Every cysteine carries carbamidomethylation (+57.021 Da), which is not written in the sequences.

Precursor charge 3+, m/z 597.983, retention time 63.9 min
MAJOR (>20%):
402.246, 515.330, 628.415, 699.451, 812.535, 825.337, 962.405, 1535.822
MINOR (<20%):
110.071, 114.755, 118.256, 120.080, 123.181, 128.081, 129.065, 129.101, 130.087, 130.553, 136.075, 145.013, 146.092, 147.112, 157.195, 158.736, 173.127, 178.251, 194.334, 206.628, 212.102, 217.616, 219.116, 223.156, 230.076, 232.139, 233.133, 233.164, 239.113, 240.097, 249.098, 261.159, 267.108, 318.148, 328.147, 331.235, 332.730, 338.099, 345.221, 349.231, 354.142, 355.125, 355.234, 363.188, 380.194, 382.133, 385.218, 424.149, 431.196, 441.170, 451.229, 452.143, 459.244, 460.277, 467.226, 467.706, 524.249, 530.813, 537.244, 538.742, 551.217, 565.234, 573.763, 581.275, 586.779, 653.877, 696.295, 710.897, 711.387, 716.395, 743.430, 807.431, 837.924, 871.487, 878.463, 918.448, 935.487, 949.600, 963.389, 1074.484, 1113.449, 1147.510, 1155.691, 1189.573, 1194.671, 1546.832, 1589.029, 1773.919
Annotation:
- 232.139: y2+
- 345.221: y3+
- 402.246: y4+
- 515.330: y5+
- 628.415: y6+
- 699.451: y7+
- 812.535: y8+
- 949.600: y9+
- 653.877: y12++
- 710.897: y13++
- 1535.822: y14+
- 385.218: y4-NH3+
- 530.813: y10-H2O++
- 239.113: b2-H2O+
- 240.097: b2-NH3+
- 354.142: b3-H2O+
- 355.125: b3-NH3+
- 581.275: b5-H2O+
- 696.295: b6-H2O+
- 825.337: b7-H2O+
- 962.405: b8-H2O+
- 963.389: b8-NH3+
- 538.742: b9-NH3++
- 1147.510: b10-NH3+
- 573.763: b10-H2O++
- 230.076: int. DN
- 249.098: int. EH-H2O
- 267.108: int. EH
- 355.234: int. AIIG
- 380.194: int. EHI
- 382.133: int. DEH
- 451.229: int. EHIA
- 110.071: Imm-H
Proposed peptide: QQDNLDEHIAIIGIGR - 99%
Elemental formula: C76H126N24O26; Calculated mass: 1790.9275 Da; Bond coverage: 11 of 15; Residues whose order the peaks leave open: L5-E7, G15-R16

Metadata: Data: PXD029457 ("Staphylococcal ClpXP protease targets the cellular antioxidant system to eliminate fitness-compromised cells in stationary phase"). organism=Staphylococcus aureus. Peptides were generated by digestion with trypsin. Instrument | Orbitrap Fusion Lumos.